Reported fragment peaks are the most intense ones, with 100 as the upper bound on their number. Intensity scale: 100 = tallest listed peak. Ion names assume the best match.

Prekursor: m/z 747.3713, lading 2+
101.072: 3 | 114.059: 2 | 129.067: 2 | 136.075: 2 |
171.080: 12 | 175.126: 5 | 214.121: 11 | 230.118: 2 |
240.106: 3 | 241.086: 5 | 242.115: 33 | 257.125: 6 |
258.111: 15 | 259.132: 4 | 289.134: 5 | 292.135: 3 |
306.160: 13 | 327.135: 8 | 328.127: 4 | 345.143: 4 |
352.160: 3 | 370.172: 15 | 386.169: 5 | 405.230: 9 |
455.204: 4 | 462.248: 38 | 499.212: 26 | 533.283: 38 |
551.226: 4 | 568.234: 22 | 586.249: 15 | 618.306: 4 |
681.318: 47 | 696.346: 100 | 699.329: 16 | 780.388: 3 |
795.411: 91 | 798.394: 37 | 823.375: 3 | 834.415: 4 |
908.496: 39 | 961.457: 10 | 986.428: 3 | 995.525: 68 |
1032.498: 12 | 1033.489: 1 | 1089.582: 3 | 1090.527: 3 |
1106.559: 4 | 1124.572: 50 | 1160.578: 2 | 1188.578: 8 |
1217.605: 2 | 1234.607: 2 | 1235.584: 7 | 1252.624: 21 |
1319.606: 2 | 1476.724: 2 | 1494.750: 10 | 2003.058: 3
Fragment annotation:
ion	m/z
y(2)	306.160
y(3)	405.230
y(4)	462.248
y(5)	533.283
y(6)	696.346
y(7)	795.411
y(8)	908.496
y(9)	995.525
y(10)	1124.572
y(11)	1252.624
b(3)	242.115
b(4)	370.172
b(5)	499.212
b(6)	586.249
b(7)	699.329
b(8)	798.394
b(9)	961.457
b(10)	1032.498
b(12)	1188.578
b(13)	1319.606
y(2)-NH3	289.134
y(10)-H2O	1106.559
y(11)-H2O	1234.607
y(11)-NH3	1235.584
y(11)-NH3(2+)	618.306
b(4)-H2O	352.160
b(6)-H2O	568.234
b(7)-H2O	681.318
b(8)-H2O	780.388
a(3)	214.121
internal GAQ	257.125
Imm-Y	136.075
Suggested sequence: (+42.01)-AGAQESLVYAGVMR [99%]
Mass error: -4.3 ppm
Explained intensity: 86%
Precursor neutral mass: 1492.728 Da
Residues the ladder does not order: A1-A3

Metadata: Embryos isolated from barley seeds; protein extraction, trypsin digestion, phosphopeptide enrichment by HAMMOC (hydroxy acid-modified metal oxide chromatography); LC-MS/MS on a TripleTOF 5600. Recorded for this sample: organism: Hordeum vulgare; material: seed embryo; extract: phosphopeptide enrichment (HAMMOC). Peptides were generated by digestion with trypsin. Tandem mass spectra were obtained on TripleTOF 5600.